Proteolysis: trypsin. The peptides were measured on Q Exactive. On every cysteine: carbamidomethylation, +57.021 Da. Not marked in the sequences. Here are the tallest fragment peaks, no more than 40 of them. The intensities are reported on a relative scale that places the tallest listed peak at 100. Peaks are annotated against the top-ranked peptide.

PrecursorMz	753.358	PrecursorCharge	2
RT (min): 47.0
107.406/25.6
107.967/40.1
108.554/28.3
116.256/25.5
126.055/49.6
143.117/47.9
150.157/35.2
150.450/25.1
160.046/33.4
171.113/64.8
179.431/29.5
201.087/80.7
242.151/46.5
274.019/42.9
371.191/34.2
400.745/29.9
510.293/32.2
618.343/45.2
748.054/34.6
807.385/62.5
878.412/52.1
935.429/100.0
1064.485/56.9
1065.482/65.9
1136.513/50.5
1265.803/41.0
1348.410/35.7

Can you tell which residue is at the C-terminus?
Arginine (R)

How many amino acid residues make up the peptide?
15 residues in total.

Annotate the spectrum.
143.12 = a2, 171.11 = b2, 242.15 = b3, 371.19 = b4, 807.39 = y7, 878.41 = y8, 935.43 = y9, 1064.49 = y10, 1065.48 = y10+i

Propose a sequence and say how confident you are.
GIAEAEGATTAETER
Reliability: 99%

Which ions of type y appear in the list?
y7, y8, y9 and y10.

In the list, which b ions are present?
b2, b3 and b4.

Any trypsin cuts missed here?
Zero.

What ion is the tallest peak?
m/z: 935.429 | Ion: y9 | Description: the last 9 residues (GATTAETER), charge 1+